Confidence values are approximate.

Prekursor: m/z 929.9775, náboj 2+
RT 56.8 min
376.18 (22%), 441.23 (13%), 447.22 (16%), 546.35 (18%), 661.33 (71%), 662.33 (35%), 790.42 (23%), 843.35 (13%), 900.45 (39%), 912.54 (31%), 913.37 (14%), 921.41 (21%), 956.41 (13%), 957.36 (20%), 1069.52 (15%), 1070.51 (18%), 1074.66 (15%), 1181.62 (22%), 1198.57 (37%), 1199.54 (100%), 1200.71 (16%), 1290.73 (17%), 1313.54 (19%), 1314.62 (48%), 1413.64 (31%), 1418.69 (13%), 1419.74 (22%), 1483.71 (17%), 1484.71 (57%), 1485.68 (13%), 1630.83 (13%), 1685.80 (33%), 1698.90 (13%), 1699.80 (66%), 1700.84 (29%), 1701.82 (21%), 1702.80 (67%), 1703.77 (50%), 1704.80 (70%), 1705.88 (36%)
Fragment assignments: 441.23 = y3 +HER, 956.41 = y8, 1069.52 = y9 +L, 1198.57 = y10 +E, 1313.54 = y11 +D, 1483.71 = y13 +AV, 376.18 = b1 +(+304.21)-A, 447.22 = b2 +A, 546.35 = b3 +V, 661.33 = b4 +D, 790.42 = b5 +E, 1418.69 = b11, 843.35 = b13++ +HE, 1181.62 = y10-NH3, 662.33 = b4 M+1
Plausible peptides:
* (+304.21)-AAVDELGLSEEHER (near certain, 99%)
Calculated monoisotopic mass: 1857.9393 Da; Mass error: +0.6 ppm; Share of listed intensity explained: 29%; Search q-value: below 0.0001; Protein's organism: Streptomyces formicae; Observed mass: 1857.940 Da; Order not shown by the fragments: G7-E11, H12-E13

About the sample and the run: Organism: Streptomyces formicae. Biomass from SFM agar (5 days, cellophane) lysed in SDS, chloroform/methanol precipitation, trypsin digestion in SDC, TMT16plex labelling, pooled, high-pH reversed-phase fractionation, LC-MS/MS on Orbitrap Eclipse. Experimental condition: material: whole-cell biomass; medium: SFM agar; time: 5 days growth. The proteins had been digested by trypsin. Which instrument and fragmentation? Orbitrap Eclipse and CID. The fragment scans are low resolution (about ±0.5 m/z).